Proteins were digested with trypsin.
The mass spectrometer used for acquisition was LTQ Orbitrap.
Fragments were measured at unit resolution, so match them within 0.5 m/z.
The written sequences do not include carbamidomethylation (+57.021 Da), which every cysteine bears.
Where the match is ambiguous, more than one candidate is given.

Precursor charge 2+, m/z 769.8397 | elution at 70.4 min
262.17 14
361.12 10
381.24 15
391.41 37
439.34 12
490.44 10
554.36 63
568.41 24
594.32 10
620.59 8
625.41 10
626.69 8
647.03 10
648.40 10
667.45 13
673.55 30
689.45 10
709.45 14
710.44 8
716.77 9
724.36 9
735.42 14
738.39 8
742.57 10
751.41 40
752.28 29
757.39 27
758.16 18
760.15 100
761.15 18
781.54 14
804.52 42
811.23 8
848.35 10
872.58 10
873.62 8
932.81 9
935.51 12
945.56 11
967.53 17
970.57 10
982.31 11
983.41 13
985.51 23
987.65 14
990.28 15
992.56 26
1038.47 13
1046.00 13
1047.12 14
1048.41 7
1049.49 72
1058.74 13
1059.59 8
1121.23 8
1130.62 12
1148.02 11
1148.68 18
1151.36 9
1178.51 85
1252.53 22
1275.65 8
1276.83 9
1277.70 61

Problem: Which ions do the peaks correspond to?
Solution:
y5: 673.55
y6: 804.52
y7: 935.51
y8: 992.56
y9: 1049.49
y10: 1178.51
y11: 1277.70
b2: 262.17
b3: 361.12
b4: 490.44
b7: 735.42
b8-H2O: 848.35

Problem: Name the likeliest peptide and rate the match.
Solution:
1. TCVEGGMMLYSER(+6.02) (99%)

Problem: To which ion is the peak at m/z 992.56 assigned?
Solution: Ion y8 is the peak at m/z 992.56: the last 8 residues (GMMLYSER), charge 1+.

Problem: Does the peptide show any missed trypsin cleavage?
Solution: No site was missed.

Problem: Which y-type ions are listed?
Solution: y5, y6, y7, y8, y9, y10 and y11.